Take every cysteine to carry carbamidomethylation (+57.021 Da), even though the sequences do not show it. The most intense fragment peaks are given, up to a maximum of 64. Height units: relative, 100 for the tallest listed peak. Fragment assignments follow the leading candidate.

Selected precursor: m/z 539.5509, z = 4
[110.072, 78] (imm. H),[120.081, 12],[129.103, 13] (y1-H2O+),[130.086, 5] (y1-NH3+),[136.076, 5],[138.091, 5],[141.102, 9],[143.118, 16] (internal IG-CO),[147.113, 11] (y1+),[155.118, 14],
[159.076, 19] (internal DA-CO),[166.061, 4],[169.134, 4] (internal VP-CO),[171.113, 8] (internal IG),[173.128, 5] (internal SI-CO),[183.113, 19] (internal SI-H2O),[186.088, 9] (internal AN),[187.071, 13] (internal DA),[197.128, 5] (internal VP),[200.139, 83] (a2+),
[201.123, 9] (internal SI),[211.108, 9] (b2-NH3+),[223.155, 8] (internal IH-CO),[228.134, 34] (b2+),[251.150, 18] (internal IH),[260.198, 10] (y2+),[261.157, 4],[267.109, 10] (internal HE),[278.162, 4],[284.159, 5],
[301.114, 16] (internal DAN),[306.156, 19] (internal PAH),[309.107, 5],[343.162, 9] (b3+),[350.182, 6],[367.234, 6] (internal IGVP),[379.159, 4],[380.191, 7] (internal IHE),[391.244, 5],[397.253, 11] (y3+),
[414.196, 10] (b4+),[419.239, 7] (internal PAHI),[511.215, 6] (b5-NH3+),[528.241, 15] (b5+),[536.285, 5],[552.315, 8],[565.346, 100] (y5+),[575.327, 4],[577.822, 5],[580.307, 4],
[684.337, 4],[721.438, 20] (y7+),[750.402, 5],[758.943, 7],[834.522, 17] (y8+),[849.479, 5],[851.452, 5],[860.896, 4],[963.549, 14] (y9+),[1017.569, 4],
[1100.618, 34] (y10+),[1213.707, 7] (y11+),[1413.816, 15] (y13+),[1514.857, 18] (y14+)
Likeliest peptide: NLDANITSIIHEIGVPAHIK
Confidence: near certain, 99%
Calculated monoisotopic mass: 2154.1797 Da
Precursor mass error: -2.4 ppm
Explained intensity: 83%
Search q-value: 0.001
Residues the ladder does not order: N1-L2, S8-I9, G14-V15, P16-A17

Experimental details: Digestion was done with trypsin. Spectra were acquired on Q Exactive. Peaks come from MaxQuant's processed lists, in which most multiply charged fragments are given as 1+.